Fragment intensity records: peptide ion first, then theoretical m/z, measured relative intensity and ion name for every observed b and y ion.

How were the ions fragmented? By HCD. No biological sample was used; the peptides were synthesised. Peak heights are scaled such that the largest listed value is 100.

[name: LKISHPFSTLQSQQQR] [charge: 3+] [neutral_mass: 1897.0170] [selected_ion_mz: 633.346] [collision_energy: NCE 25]
|m/z|Int. (%)|annotation|
|---:|---:|---:|
|175.119|11|y1|
|242.186|16|b2|
|303.178|11|y2|
|323.667|11|y5(2+)|
|387.696|16|y6(2+)|
|412.245|11|b7(2+)|
|431.236|16|y3|
|444.238|11|y7(2+)|
|506.285|21|b9(2+)|
|559.295|21|y4|
|562.827|58|b10(2+)|
|579.361|37|b5|
|626.856|74|b11(2+)|
|646.327|100|y5|
|660.339|53|y11(2+)|
|670.372|21|b12(2+)|
|728.868|11|y12(2+)|
|734.401|5|b13(2+)|
|772.384|16|y13(2+)|
|774.385|84|y6|
|798.431|11|b14(2+)|
|828.926|89|y14(2+)|
|862.460|5|b15(2+)|
|887.469|11|y7|
|892.974|11|y15(2+)|
|988.517|5|y8|
|1011.562|16|b9|
|1075.549|16|y9|
|1124.646|16|b10|
|1252.705|5|b11|
END

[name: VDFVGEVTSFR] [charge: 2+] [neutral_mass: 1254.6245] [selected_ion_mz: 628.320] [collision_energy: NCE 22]
|m/z|Int. (%)|annotation|
|---:|---:|---:|
|175.119|2|y1|
|215.103|10|b2|
|322.187|2|y2|
|362.171|43|b3|
|409.219|9|y3|
|447.738|2|y8(2+)|
|461.239|16|b4|
|510.267|20|y4|
|518.261|3|b5|
|521.272|26|y9(2+)|
|578.785|2|y10(2+)|
|609.336|17|y5|
|647.304|8|b6|
|738.378|12|y6|
|746.372|6|b7|
|795.400|100|y7|
|847.420|3|b8|
|894.468|26|y8|
|1041.536|11|y9|
|1156.563|6|y10|
END

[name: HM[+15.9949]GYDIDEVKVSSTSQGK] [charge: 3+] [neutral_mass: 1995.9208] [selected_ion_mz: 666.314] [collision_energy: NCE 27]
|m/z|Int. (%)|annotation|
|---:|---:|---:|
|147.113|15|y1|
|204.134|19|y2|
|285.102|25|b2|
|332.193|6|y3|
|419.225|8|y4|
|424.666|6|b7(2+)|
|461.254|36|y9(2+)|
|489.187|6|b8(2+)|
|510.788|26|y10(2+)|
|520.273|6|y5|
|575.309|15|y11(2+)|
|607.305|21|y6|
|620.213|15|b5|
|632.823|6|y12(2+)|
|652.303|32|b11(2+)|
|689.365|30|y13(2+)|
|694.337|87|y7|
|695.819|6|b12(2+)|
|733.297|15|b6|
|746.878|8|y14(2+)|
|793.405|100|y8|
|828.410|8|y15(2+)|
|848.324|26|b7|
|856.921|66|y16(2+)|
|921.500|42|y9|
|930.438|51|y17(2+)|
|977.367|51|b8|
|1020.568|4|y10|
|1076.435|51|b9|
|1149.611|4|y11|
|1204.530|6|b10|
|1264.638|9|y12|
END

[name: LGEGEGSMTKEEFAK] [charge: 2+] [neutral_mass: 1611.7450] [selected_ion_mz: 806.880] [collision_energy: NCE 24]
|m/z|Int. (%)|annotation|
|---:|---:|---:|
|147.113|37|y1|
|171.113|11|b2|
|218.150|31|y2|
|300.155|25|b3|
|357.177|10|b4|
|365.218|24|y3|
|486.219|26|b5|
|494.261|19|y4|
|564.274|12|y10(2+)|
|623.304|23|y5|
|628.795|11|y11(2+)|
|630.273|3|b7|
|657.306|100|y12(2+)|
|721.827|74|y13(2+)|
|733.827|20|b14(2+)|
|750.338|81|y14(2+)|
|751.398|16|y6|
|852.446|33|y7|
|862.361|5|b9|
|983.487|28|y8|
|1070.519|20|y9|
|1119.499|14|b11|
|1127.540|84|y10|
|1248.541|27|b12|
|1256.583|14|y11|
|1313.604|19|y12|
|1395.610|16|b13|
|1466.647|22|b14|
END

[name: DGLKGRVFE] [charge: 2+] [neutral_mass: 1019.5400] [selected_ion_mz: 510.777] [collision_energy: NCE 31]
|m/z|Int. (%)|annotation|
|---:|---:|---:|
|148.060|9|y1|
|173.056|3|b2|
|286.140|3|b3|
|295.129|9|y2|
|314.182|3|b6(2+)|
|363.716|3|b7(2+)|
|368.211|33|y6(2+)|
|424.753|12|y7(2+)|
|437.251|14|b8(2+)|
|453.264|100|y8(2+)|
|550.298|2|y4|
|607.320|62|y5|
|627.357|2|b6|
|726.426|3|b7|
|735.415|38|y6|
|848.499|2|y7|
|873.494|2|b8|
END